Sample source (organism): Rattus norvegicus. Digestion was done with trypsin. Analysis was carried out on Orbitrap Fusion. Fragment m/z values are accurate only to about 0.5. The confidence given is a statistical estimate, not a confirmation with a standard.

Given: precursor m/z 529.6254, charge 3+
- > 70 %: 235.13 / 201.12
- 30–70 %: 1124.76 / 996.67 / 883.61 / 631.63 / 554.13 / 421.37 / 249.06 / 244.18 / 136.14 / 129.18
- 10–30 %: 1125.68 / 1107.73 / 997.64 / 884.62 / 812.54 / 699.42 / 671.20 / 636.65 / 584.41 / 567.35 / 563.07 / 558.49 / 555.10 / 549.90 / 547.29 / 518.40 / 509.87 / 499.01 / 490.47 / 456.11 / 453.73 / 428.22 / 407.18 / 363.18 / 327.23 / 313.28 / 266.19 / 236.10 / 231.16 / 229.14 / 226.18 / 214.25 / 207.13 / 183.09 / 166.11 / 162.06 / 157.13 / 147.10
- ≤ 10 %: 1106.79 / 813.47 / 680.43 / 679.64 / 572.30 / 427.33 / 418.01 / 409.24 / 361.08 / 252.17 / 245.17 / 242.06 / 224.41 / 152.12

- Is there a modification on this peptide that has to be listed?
  No, none.

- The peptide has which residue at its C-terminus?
  It is lysine (K).

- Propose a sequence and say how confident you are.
  VEPHQLAIDRPSPK (near certain)

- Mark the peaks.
  129.18 = y1-H2O, 147.10 = y1, 166.11 = y3++, 201.12 = a2, 226.18 = y2-H2O, 229.14 = b2, 244.18 = y2, 313.28 = y3-H2O, 421.37 = y11+++, 428.22 = y4, 499.01 = y9++, 563.07 = y10++, 567.35 = y5-NH3, 584.41 = y5, 631.63 = y11++, 699.42 = y6, 812.54 = y7, 813.47 = y7 M+1, 883.61 = y8, 884.62 = y8 M+1, 996.67 = y9, 997.64 = y9 M+1, 1124.76 = y10, 1125.68 = y10 M+1